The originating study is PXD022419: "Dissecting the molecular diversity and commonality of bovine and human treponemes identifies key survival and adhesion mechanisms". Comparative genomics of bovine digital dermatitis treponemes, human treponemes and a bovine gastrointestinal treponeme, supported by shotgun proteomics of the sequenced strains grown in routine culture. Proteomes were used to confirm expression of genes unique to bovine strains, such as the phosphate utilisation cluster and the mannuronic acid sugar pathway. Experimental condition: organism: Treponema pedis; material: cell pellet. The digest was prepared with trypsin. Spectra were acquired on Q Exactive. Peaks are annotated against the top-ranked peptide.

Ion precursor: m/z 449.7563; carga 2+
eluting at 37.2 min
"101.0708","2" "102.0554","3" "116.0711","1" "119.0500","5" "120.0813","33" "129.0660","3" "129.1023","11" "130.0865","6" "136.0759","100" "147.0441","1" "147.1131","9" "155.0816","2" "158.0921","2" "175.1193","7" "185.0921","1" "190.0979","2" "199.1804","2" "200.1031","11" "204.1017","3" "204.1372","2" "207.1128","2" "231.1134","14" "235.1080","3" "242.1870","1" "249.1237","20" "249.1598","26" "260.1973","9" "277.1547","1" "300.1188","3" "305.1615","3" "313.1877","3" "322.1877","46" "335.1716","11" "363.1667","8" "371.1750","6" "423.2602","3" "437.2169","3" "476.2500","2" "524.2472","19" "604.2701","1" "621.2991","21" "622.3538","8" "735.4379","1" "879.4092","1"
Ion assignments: 147.1131: y1 +K, 260.1973: y2 +I, 423.2602: y3 +Y, 622.3538: y6 +GAA, 735.4379: y7 +L, 277.1547: b2 +YL, 476.2500: b5 +GAA, 129.1023: y1-H2O, 130.0865: y1-NH3, 242.1870: y2-H2O, 621.2991: b6-H2O, 249.1598: a2, 101.0708: int. GA-CO, 129.0660: int. GA, 200.1031: int. GAA, 207.1128: int. AY-CO, 235.1080: int. AY, 313.1877: int. LGAA, 363.1667: int. GAAY, 136.0759: Y immonium
Best candidate: YLGAAYIK, confident
Modifications: none
Calculated mass: 897.4960 Da
Precursor mass error: +2.3 ppm
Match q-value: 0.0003
From protein: Outer membrane protein beta-barrel domain-containing protein (TPE_0627, S5ZYJ0)
Stretches of unproven order: G3-A5